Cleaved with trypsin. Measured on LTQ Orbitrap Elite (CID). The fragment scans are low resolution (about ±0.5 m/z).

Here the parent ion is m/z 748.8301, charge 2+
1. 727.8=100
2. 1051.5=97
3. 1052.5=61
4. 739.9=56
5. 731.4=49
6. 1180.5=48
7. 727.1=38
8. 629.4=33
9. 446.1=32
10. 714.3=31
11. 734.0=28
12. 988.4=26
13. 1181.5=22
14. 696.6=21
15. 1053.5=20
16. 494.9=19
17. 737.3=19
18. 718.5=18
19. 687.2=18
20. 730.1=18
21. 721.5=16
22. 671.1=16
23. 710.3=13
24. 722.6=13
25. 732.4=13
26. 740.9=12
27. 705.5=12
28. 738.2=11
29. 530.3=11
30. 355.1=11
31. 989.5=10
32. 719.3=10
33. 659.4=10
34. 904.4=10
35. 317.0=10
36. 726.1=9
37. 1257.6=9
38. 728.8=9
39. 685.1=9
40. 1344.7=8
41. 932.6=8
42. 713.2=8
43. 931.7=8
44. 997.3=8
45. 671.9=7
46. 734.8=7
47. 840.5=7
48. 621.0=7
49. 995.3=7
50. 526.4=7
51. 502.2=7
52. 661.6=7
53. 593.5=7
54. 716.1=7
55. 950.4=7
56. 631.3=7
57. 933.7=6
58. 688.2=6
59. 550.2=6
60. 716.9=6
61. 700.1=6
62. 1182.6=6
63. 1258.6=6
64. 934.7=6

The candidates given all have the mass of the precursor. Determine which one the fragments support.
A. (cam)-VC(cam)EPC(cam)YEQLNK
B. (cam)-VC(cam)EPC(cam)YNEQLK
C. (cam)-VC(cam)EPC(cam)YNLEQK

Answer: A
The b and y ion matches total 9 for A, 7 for B and 7 for C.

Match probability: 0.85
Peak labels: 502.2: y(4) | 631.3: y(5) +E | 1051.5: y(8) +PC(cam)Y | 526.4: y(8)^2 | 1180.5: y(9) +E | 671.1: y(10)^2 +C(cam) | 317.0: b(2) +(cam)-VC(cam) | 446.1: b(3) +E | 995.3: b(7) | 685.1: b(5)-18 | 739.9: p-18^2 | 1052.5: y(8)+i | 1181.5: y(9)+i